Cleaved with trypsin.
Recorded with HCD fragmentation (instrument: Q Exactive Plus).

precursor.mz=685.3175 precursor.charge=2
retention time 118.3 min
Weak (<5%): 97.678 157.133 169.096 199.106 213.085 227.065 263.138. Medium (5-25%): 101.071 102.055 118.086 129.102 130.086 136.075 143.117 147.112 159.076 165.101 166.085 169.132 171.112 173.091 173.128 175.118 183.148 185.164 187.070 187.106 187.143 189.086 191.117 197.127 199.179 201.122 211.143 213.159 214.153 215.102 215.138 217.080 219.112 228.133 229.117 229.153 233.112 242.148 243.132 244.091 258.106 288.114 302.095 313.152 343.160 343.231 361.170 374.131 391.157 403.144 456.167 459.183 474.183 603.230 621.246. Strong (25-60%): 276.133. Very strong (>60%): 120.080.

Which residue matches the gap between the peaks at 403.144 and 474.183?
Peak-to-peak difference 71.039; matches alanine (A), residue mass 71.037.

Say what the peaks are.
118.086 [y1 +V]; 233.112 [y2 +D]; 361.170 [y3 +Q]; 217.080 [b2 +TD]; 288.114 [b3 +A]; 403.144 [b4 +D]; 474.183 [b5 +A]; 621.246 [b6 +F]; 215.102 [y2-H2O]; 343.160 [y3-H2O]; 456.167 [b5-H2O]; 603.230 [b6-H2O]; 189.086 [a2]; 242.148 [int. LGA]; 258.106 [int. ADA]; 276.133 [int. GAF]; 302.095 [int. DAD]; 391.157 [int. FQD]; 101.071 [immonium Q]; 120.080 [immonium F]

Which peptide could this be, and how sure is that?
  TDADAFLGAFQDV	confident

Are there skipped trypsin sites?
Missed cleavages: none.